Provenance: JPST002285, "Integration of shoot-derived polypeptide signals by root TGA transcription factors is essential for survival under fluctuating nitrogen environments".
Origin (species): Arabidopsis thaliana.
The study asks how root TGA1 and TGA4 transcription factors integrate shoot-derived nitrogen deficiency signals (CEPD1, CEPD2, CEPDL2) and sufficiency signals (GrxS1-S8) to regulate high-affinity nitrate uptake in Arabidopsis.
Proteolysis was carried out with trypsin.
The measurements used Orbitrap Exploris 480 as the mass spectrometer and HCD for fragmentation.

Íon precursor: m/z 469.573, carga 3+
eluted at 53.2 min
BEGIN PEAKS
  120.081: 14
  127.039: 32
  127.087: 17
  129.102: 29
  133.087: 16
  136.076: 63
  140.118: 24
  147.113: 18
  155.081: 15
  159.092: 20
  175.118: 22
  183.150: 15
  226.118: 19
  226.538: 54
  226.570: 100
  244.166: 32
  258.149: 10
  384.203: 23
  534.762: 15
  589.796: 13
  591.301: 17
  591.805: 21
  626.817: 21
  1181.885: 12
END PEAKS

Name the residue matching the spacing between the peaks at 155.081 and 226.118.
Delta = 71.037; match: alanine (A) (residue mass 71.037).

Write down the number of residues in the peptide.
11 amino acid residues.

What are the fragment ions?
- 175.118: y1+ +R
- 384.203: y5++
- 534.762: y7++ +WD
- 591.301: y8++ +L
- 626.817: y9++ +A
- 155.081: b2+ +GP
- 226.118: b3+ +A
- 127.087: a2+
- 136.076: Imm-Y
- 159.092: Imm-W
- 591.805: y8++ 13C

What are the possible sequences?
GPALWDIYC(+57.02)RR
Reliability: very strong
Alternative assignments: none

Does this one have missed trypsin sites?
1: after R10.